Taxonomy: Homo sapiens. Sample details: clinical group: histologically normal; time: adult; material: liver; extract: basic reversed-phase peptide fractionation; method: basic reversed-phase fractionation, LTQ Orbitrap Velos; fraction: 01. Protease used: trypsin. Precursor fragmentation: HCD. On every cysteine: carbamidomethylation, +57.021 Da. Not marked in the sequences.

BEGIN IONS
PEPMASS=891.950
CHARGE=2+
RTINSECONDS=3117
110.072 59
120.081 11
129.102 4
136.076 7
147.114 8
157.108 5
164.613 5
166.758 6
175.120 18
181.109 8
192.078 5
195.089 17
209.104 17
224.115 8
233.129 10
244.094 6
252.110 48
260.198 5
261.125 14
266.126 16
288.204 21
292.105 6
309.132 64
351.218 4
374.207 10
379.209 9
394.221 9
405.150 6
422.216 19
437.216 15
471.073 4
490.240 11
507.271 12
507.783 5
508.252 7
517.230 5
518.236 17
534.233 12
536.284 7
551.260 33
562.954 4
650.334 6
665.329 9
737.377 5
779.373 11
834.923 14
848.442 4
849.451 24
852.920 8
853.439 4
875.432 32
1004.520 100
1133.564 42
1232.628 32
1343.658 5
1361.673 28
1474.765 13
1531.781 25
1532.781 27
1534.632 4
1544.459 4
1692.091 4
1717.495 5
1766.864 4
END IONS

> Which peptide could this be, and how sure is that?
(+43.01)-AHGLEVEPSALEQGFR [0.99]

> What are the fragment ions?
110.072 -> imm. H | 120.081 -> imm. F | 157.108 -> y1-H2O | 175.120 -> y1 | 195.089 -> int. HG | 224.115 -> a2 | 252.110 -> b2 | 309.132 -> b3 | 379.209 -> y3 | 394.221 -> a4 | 422.216 -> b4 | 437.216 -> int. HGLE | 490.240 -> y4-NH3 | 507.271 -> y4 | 551.260 -> b5 | 650.334 -> b6 | 779.373 -> b7 | 834.923 -> y15²⁺ | 1004.520 -> y9 | 1133.564 -> y10 | 1232.628 -> y11 | 1343.658 -> y12-H2O | 1361.673 -> y12 | 1474.765 -> y13 | 1531.781 -> y14 | 1532.781 -> y14 iso1